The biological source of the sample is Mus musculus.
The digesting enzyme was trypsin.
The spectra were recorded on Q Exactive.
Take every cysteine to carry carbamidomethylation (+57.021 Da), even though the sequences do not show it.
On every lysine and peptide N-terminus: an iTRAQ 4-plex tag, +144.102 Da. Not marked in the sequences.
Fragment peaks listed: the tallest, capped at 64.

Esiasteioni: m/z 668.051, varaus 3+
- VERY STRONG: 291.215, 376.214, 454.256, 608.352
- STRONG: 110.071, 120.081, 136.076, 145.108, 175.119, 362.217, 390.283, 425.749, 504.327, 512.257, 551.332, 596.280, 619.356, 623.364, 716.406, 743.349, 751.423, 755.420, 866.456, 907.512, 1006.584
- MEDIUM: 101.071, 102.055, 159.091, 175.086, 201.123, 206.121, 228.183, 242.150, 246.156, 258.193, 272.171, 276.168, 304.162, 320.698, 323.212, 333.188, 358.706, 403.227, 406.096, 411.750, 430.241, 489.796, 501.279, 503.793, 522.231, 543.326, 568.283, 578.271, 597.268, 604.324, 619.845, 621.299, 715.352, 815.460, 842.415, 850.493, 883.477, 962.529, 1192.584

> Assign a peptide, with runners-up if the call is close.
LLHDQVGVIQFGPYK
Reliability: 99%
Lower-ranked matches: none

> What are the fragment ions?
101.071 → Q immonium
110.071 → H immonium
120.081 → F immonium
136.076 → Y immonium
145.108 → whole tag
242.150 → internal-IQ
258.193 → b1
276.168 → y3(2+)
291.215 → y1
376.214 → b5(2+)
425.749 → b6(2+)
454.256 → b7(2+)
503.793 → b8(2+)
551.332 → y3
608.352 → y4
623.364 → b4
751.423 → b5
755.420 → y5
850.493 → b6
866.456 → y6-NH3
883.477 → y6
907.512 → b7
1006.584 → b8

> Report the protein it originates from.
Coatomer subunit alpha (Copa, Q8CIE6), residues 942 to 956.